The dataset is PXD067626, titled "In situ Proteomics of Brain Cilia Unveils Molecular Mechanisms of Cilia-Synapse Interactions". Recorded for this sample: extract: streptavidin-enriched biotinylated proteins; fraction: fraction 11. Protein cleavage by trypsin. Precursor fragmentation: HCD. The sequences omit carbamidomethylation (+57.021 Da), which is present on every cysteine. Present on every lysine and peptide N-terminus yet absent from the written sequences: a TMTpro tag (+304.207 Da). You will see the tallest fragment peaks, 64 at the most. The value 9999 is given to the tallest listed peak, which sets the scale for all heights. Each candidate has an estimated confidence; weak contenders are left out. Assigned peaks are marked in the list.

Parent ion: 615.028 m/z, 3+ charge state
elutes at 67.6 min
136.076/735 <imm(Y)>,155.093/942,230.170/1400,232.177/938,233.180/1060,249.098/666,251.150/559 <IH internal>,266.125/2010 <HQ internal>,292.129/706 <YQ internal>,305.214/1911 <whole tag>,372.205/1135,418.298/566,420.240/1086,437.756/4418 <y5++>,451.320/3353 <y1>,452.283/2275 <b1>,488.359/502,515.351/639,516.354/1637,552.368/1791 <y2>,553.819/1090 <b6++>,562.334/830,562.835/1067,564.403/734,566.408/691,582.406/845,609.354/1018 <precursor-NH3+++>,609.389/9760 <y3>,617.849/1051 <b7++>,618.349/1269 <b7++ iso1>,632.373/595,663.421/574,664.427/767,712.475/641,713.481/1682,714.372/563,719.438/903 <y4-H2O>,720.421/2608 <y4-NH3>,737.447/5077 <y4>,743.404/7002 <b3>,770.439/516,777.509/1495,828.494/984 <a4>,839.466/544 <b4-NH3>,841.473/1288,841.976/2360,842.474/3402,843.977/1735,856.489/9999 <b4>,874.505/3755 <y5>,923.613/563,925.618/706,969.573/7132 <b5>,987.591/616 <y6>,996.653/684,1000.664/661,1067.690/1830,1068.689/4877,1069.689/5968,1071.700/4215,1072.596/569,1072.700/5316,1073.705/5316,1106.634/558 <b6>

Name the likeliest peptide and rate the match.
FYQLIHQGTK (99%)

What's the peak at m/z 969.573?
You are looking at b5 at m/z 969.573, which corresponds to the first 5 residues (FYQLI), charge 1+.

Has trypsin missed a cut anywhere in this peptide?
Zero.

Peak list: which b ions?
b1, b3, b4, b5, b6 and b7.

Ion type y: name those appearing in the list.
y1, y2, y3, y4, y5 and y6.